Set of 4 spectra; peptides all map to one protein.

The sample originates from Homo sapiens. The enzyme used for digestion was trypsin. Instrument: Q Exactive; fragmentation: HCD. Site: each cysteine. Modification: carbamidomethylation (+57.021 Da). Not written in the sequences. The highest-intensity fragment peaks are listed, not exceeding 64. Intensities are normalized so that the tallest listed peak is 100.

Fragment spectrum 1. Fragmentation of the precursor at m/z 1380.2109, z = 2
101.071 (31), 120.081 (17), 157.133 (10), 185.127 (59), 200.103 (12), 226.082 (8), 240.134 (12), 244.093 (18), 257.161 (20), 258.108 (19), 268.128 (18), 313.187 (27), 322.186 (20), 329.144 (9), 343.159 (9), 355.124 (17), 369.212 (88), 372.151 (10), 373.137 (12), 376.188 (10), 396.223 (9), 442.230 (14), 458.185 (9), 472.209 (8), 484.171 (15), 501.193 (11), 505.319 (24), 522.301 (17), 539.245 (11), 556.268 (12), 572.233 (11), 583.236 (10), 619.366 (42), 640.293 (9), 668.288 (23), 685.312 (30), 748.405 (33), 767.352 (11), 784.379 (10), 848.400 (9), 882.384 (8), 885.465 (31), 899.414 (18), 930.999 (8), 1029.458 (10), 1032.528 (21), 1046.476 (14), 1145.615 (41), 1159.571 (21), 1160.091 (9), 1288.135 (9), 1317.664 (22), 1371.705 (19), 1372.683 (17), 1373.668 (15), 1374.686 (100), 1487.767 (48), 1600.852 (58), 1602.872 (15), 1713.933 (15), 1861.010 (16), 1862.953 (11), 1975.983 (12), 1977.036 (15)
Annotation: y3 +PSR[+10.0083] (369.212), y4 +K[+8.0142] (505.319), y5 +N (619.366), y6 +E (748.405), y7 +H (885.465), y8 +F (1032.528), y9 +L (1145.615), y11 +GD (1317.664), y12 +G (1374.686), y13 +L (1487.767), y14 +L (1600.852), y15 +I (1713.933), y16 +F (1861.010), y16^2+ (930.999), b2 +LA (185.127), b3 +Q (313.187), b4 +E (442.230), b5 +N (556.268), b6 +E (685.312), b7 +V (784.379), b8 +D (899.414), b9 +F (1046.476), b10 +I (1159.571), b23^2+ (1288.135), b5-NH3 (539.245), b6-NH3 (668.288), b7-NH3 (767.352), b8-NH3 (882.384), b9-NH3 (1029.458), a2 (157.133), p-NH3^2+ (1371.705), int. AQ (200.103), int. EN-H2O (226.082), int. EN (244.093), int. QE (258.108), int. AQE (329.144), int. NEV (343.159), int. ENE-H2O (355.124), int. QEN (372.151), int. ENE (373.137), int. DFI (376.188), int. NEVD (458.185), int. QENE (501.193), imm Q (101.071), imm F (120.081)
Interpretation: LAQENEVDFILLGGDLFHENK[+8.0142]PSR[+10.0083] 0.99

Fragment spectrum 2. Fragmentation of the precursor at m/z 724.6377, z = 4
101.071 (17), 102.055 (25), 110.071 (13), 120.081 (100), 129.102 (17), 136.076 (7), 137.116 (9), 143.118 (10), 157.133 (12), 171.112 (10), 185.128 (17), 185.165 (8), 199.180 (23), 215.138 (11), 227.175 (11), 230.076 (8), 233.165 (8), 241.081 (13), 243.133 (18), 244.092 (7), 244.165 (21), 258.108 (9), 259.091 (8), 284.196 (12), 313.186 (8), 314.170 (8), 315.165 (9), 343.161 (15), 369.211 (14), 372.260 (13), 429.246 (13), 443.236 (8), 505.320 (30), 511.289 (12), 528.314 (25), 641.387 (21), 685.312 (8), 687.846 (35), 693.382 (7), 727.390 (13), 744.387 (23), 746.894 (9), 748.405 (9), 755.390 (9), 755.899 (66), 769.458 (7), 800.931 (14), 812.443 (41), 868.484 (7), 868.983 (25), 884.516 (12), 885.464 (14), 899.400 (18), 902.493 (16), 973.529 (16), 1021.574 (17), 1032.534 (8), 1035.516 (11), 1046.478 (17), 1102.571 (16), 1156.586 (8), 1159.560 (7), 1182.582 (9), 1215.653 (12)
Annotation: y4 (505.320), y7 +ENK[+8.0142] (884.516), y8 +H (1021.574), y8^2+ (511.289), y12^2+ (727.390), y13^2+ +G (755.899), y14^2+ +L (812.443), y15^2+ +L (868.983), b2 +LA (185.128), b3 +Q (313.186), b6 +ENE (685.312), b8 +VD (899.400), b9 +F (1046.478), b10 +I (1159.560), y1-H2O (137.116), y13-H2O^2+ (746.894), a2 (157.133), int. LG-CO (143.118), int. LG (171.112), int. IL-CO (199.180), int. IL (227.175), int. GGD (230.076), int. EN (244.092), int. QE (258.108), int. LLG (284.196), int. NEV (343.161), imm Q (101.071), imm E (102.055), imm H (110.071), imm F (120.081)
Interpretation: LAQENEVDFILLGGDLFHENK[+8.0142]PSR[+10.0083]K[+8.0142] 0.99

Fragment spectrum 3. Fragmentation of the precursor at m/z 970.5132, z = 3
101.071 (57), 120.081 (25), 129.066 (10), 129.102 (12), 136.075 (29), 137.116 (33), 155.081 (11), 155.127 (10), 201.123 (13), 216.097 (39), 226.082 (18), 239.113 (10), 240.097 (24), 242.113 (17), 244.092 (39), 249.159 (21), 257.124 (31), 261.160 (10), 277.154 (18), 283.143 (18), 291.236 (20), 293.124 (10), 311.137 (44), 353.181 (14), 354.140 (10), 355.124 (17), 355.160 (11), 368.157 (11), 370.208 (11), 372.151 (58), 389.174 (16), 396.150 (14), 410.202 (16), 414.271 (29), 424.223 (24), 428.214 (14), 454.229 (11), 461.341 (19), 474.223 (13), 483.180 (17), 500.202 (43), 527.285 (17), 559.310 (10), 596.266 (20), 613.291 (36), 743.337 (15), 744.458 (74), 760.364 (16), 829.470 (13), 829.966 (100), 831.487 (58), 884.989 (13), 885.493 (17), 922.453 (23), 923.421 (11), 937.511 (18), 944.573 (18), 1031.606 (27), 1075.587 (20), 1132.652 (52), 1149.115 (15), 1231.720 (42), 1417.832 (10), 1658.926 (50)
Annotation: y1 +K[+8.0142] (155.127), y2 +K[+8.0142] (291.236), y4 +AV (461.341), y7 +PGE (744.458), y8 +S (831.487), y9 +L (944.573), y10 +S (1031.606), y11 +T (1132.652), y12 +V (1231.720), y14 +SV (1417.832), y17 +PGS (1658.926), y17^2+ (829.966), y19^2+ +SQ (937.511), y21^2+ +YI (1075.587), y22^2+ +F (1149.115), b2 +NE (244.092), b3 +Q (372.151), b5 +QL (613.291), b6 +F (760.364), b7 +Y (923.421), y1-H2O (137.116), y18-H2O^2+ (884.989), b2-H2O (226.082), b3-H2O (354.140), b3-NH3 (355.124), b4-NH3 (483.180), b5-NH3 (596.266), b6-NH3 (743.337), a2 (216.097), int. PG (155.081), int. IS (201.123), int. PGS (242.113), int. YI-CO (249.159), int. QQ (257.124), int. LF (261.160), int. YI (277.154), int. FY-CO (283.143), int. FY (311.137), int. PGEA (355.160), int. QQL (370.208), int. LFY (424.223), int. PGSSV (428.214), int. PGEAV (454.229), int. PGSSVV (527.285), imm Q (101.071), imm F (120.081), imm Y (136.075), y18-H2O^2+ 13C (885.493)
Interpretation: NEQQLFYISQPGSSVVTSLSPGEAVK[+8.0142]K[+8.0142] 0.99

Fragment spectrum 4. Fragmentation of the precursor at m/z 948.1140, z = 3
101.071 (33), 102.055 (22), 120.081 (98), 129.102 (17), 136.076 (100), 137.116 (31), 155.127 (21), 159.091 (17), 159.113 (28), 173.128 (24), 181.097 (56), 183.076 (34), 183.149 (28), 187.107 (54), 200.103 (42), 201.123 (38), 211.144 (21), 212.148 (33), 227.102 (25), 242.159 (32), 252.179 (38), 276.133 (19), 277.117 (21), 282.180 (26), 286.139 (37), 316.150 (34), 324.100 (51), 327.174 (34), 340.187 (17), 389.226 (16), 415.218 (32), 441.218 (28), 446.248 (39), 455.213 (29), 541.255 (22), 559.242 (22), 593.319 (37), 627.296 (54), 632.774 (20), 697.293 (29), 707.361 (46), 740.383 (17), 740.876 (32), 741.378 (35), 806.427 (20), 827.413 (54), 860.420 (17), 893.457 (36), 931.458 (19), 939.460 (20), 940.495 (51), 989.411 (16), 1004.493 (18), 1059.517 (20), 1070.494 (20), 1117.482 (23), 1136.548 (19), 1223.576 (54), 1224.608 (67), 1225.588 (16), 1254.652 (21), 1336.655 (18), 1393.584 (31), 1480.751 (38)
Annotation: y1 +K[+8.0142] (155.127), y2 +S (242.159), y3 +F (389.226), y4 +G (446.248), y5 +F (593.319), y6 +N (707.361), y7 +V (806.427), y8 +S (893.457), y10 +DQ (1136.548), y11 +S (1223.576), y12 +L (1336.655), b2 +YC (324.100), b8 (989.411), b9 +Q (1117.482), b9^2+ (559.242), b10^2+ +F (632.774), b11 +E (1393.584), b11^2+ (697.293), y1-H2O (137.116), y9-NH3 (1004.493), int. LSD (316.150), imm Q (101.071), imm E (102.055), imm F (120.081), imm Y (136.076)
Interpretation: YCMGDR[+10.0083]PVQFEILSDQSVNFGFSK[+8.0142] 0.99

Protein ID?
Double-strand break repair protein MRE11 (MRE11, P49959).

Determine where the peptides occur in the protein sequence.
LAQENEVDFILLGGDLFHENKPSR (46-69), LAQENEVDFILLGGDLFHENKPSRK (46-70), YCMGDRPVQFEILSDQSVNFGFSK (82-105), NEQQLFYISQPGSSVVTSLSPGEAVKK (256-282).

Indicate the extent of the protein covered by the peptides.
covered=76; length=708 residues; coverage=11%